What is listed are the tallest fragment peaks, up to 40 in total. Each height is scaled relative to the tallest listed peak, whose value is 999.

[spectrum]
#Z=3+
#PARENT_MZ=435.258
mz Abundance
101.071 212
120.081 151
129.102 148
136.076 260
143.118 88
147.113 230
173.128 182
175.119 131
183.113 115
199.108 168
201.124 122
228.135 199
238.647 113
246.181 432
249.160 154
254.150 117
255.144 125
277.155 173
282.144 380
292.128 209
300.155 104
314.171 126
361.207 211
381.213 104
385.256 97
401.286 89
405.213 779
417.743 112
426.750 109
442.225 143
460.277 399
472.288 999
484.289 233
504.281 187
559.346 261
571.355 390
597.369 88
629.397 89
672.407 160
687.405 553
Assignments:
- y_1, 147.113
- y_2, 246.181
- y_3, 361.207
- y_4, 460.277
- y_5, 559.346
- y_7, 687.405
- b_2, 277.155
- b_3, 405.213
- b_4, 504.281
- y_1-H2O, 129.102
- a_2, 249.160
- int(QV), 228.135
- int(YQ), 292.128
- int(VVD), 314.171
- imm Q, 101.071
- imm Y, 136.076
First choice: IYQVIGAVVDVK
ID confidence: 0.99
Molecular formula: C61H102N14O17
Calculated monoisotopic mass: 1302.7547 Da
Intensity explained: 51%
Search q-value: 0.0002
Protein match: ATP synthase subunit beta (SMACR_04164, A0A8S8ZKG8)
Taxon: Sordaria macrospora
Neutral mass: 1302.752 Da

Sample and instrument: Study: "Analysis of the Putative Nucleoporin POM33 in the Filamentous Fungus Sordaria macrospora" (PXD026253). The specimen is from Sordaria macrospora. Conditions of this sample: material: mycelium; medium: biomalt maize medium (BMM), liquid; time: 3 days growth; extract: anti-TagRFP-T pulldown, in-gel tryptic digest. The enzyme used for digestion was trypsin. The instrument was Q Exactive HF. Multiply charged fragments may be listed at their singly charged m/z, since the data were charge-deconvoluted.